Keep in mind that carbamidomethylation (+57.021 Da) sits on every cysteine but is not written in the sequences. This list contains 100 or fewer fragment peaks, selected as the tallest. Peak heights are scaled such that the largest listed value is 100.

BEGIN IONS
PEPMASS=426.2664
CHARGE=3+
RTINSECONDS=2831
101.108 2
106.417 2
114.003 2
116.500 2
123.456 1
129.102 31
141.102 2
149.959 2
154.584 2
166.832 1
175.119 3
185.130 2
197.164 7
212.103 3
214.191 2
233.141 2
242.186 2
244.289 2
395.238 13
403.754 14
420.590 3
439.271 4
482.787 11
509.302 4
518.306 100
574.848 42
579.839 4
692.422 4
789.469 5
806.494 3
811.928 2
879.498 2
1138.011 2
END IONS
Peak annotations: y1 +R (175.119); y7 (806.494); y7²⁺ (403.754); y8²⁺ +A (439.271); y9²⁺ +S (482.787); y10²⁺ +A (518.306); y11²⁺ +I (574.848); b2 +KI (242.186); y6-NH3 (692.422); y7-NH3 (789.469); y7-NH3²⁺ (395.238); y10-H2O²⁺ (509.302); a1 (101.108); a2 (214.191); p-NH3³⁺ (420.590); internal IA (185.130)
Possible identities:
#1 KIASAPPARIPR	near certain, 99%
Molecular formula: C57H101N19O14
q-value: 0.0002
Source protein: Treble clef zinc finger domain-containing protein (C3747_2g119, A0A2V2XL05)
Measured neutral mass: 1275.777 Da
Residues the ladder does not order: P6-P11

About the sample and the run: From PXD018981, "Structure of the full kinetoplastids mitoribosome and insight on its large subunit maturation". Organisms in this study: Leishmania tarentolae and Trypanosoma cruzi cruzi. Proteins were digested with trypsin. Acquisition was done on Q Exactive.